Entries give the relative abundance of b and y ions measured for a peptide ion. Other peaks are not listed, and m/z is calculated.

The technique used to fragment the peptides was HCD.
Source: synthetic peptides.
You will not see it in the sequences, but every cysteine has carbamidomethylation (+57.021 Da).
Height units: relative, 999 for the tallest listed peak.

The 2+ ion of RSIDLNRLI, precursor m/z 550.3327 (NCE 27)
132.102	47	y1
244.140	18	b2
245.186	52	y2
350.193	19	b6++
357.224	49	b3
401.287	18	y3
428.243	465	b7++
472.251	999	b4
484.785	191	b8++
515.330	43	y4
585.336	84	b5
628.414	841	y5
699.378	43	b6
743.441	60	y6
856.525	51	y7
943.557	146	y8

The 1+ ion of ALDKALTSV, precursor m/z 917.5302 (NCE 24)
185.128	23	b2
300.155	29	b3
428.250	253	b4
499.287	451	b5
612.372	981	b6
618.382	127	y6
713.419	999	b7
733.409	105	y7
800.451	636	b8

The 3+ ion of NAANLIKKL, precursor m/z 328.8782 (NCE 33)
132.102	228	y1
186.087	508	b2
194.650	104	y3++
251.192	114	y4++
257.124	105	b3
260.197	999	y2
307.734	146	y5++
364.755	230	y6++
388.292	821	y3
400.274	252	y7++
501.376	443	y4
614.460	262	y5
728.503	44	y6